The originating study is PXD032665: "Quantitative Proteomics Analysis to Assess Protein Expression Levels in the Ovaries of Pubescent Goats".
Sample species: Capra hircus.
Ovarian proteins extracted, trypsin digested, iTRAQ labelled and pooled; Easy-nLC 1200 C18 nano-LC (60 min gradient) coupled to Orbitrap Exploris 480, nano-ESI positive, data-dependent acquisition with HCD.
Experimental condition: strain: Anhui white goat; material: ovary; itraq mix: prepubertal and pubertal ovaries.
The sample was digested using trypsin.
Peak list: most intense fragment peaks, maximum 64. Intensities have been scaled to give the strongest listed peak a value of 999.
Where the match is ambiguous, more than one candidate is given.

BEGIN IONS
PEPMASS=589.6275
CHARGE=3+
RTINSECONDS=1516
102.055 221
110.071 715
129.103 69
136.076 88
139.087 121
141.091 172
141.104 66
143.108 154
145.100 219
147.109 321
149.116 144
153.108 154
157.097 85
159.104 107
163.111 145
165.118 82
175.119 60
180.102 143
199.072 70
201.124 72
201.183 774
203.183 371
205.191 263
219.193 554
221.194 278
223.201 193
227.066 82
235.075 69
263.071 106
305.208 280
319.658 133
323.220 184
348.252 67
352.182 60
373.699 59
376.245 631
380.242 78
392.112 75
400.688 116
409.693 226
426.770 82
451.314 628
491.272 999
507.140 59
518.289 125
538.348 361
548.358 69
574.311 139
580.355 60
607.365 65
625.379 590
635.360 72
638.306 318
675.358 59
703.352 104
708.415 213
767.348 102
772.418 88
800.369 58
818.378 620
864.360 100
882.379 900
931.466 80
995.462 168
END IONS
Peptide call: [iTRAQ8plex]-ADM[Oxidation]EDLM[Oxidation]SSK[iTRAQ8plex]
Reliability: secure, 99%
Mods: an iTRAQ 8-plex tag on the N-terminus, oxidation on M3, oxidation on M7 and an iTRAQ 8-plex tag on K10
Chemical formula: C58[13C]14H123N17[15N]2O27S2
Calculated monoisotopic mass: 1765.8688 Da
Backbone bonds with an ion: 9 of 9
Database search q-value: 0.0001
Precursor neutral mass: 1765.861 Da
Stretches of unproven order: none
Labelled peaks:
451.314 y1
538.348 y2
625.379 y3
772.418 y4
376.245 b1
491.272 b2
638.306 b3
767.348 b4
882.379 b5
995.462 b6
607.365 y3-H2O
708.415 y4-CH4SO
574.311 b3-CH4SO
703.352 b4-CH4SO
818.378 b5-CH4SO
864.360 b5-H2O
931.466 b6-CH4SO
348.252 a1
392.112 int. DM[Oxidation]E
102.055 Imm-E
305.208 cleaved tag